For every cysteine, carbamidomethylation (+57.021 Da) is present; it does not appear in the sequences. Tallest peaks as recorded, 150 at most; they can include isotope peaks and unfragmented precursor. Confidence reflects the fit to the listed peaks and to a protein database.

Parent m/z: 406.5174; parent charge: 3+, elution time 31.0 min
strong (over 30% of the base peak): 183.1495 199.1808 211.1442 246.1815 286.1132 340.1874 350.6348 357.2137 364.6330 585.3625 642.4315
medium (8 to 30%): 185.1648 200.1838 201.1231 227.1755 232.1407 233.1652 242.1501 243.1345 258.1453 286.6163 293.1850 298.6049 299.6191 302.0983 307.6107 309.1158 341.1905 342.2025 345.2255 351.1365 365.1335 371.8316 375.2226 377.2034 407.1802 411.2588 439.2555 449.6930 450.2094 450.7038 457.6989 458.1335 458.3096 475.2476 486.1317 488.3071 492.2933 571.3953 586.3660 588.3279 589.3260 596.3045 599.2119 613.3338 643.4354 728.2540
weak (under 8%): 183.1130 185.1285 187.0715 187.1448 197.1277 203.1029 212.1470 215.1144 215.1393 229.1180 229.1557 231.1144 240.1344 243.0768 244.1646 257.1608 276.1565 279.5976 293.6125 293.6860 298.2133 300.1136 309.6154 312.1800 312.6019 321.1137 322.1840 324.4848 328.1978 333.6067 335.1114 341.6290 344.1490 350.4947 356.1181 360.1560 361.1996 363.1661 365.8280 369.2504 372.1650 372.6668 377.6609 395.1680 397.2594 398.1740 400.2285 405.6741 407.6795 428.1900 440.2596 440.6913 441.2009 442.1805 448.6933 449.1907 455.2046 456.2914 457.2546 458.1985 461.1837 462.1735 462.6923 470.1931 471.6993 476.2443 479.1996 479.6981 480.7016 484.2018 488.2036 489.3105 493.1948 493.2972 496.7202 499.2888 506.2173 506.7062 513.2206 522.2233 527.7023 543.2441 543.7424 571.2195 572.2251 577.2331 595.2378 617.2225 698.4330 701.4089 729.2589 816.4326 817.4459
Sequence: none found
Measured neutral mass: 1216.530 Da

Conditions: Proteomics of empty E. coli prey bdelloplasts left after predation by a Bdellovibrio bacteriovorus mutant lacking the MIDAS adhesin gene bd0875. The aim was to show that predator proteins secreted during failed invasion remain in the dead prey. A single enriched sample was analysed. The sample: organism: Escherichia coli prey with Bdellovibrio bacteriovorus predator; strain: B. bacteriovorus HD100 Δbd0875 on E. coli S17-1; material: empty bdelloplasts enriched by Percoll gradient; genotype: predator deletion of bd0875 (MIDAS adhesin). Protease: trypsin. Spectra were acquired by HCD fragmentation; the instrument was Q Exactive.